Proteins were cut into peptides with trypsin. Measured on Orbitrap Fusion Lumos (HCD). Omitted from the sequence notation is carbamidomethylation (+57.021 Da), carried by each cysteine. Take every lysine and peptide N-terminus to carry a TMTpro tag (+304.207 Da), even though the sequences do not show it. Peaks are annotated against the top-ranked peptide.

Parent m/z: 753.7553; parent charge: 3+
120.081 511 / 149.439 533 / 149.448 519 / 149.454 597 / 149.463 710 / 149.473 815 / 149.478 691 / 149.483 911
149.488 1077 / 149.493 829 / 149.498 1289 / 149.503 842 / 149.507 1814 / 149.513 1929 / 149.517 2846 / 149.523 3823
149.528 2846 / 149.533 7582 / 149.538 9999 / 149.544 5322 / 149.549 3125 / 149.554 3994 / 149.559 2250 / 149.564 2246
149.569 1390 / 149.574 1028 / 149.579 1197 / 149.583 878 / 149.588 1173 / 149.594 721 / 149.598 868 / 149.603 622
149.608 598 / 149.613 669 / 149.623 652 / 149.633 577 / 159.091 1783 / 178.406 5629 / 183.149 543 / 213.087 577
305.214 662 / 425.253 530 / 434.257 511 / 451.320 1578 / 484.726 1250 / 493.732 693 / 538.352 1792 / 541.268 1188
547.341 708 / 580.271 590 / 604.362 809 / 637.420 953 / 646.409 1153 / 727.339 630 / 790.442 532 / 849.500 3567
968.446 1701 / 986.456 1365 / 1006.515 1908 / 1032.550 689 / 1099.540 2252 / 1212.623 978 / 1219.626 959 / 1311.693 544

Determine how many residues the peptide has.
Residues: 15.

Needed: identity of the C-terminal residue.
That is lysine (K).

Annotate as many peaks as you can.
[(451.320, "y(1)"), (538.352, "y(2)"), (637.420, "y(3)"), (849.500, "y(5)"), (425.253, "y(5)^2+"), (580.271, "b(2)"), (727.339, "b(3)"), (986.456, "b(6)"), (1099.540, "b(7)"), (1212.623, "b(8)"), (1311.693, "b(9)"), (968.446, "b(6)-H2O"), (120.081, "Imm-F"), (305.214, "whole tag")]

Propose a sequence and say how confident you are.
1. CDFTGTLIVVPDVSK (99%)

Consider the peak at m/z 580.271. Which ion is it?
You are looking at b(2) at m/z 580.271, which corresponds to the first 2 residues (CD), charge 1+.